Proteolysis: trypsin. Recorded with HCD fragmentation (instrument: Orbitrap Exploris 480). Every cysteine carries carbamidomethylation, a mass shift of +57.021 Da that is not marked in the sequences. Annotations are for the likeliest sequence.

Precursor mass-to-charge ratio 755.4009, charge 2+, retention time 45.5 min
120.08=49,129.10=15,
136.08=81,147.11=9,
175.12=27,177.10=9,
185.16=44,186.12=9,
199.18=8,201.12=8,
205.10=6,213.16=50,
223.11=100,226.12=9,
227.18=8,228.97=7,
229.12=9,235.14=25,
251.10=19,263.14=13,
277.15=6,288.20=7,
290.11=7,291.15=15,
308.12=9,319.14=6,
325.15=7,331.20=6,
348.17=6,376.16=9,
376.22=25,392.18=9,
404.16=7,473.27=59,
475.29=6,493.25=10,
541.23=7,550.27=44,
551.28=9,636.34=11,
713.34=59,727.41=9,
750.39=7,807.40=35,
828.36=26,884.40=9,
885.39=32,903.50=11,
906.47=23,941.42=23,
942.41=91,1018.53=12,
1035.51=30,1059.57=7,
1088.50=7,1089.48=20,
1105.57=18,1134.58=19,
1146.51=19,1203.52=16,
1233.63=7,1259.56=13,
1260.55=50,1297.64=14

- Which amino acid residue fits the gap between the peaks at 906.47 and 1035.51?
  The step is 129.04; glutamate (E) has residue mass 129.04 and matches it.

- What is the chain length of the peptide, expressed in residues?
  13 residues in total.

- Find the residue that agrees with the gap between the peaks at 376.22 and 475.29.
  The match is valine (V): gap 99.07, residue mass 99.07.

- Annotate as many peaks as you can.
  147.11 is y1, 473.27 is y4, 636.34 is y5, 807.40 is y7, 906.47 is y8, 1035.51 is y9, 1297.64 is y11, 213.16 is b2, 376.22 is b3, 475.29 is b4, 1134.58 is b10, 129.10 is y1-H2O, 185.16 is a2, 392.18 is internal-YVE, 136.08 is immonium Y

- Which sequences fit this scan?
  {"VLYVEVGNYPQTK": 0.99}

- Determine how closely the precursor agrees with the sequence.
  With a calculated m/z of 755.4010, the error comes to -0.2 ppm.

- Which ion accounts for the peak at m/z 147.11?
  m/z 147.11: y1, the last residue (K), charge 1+.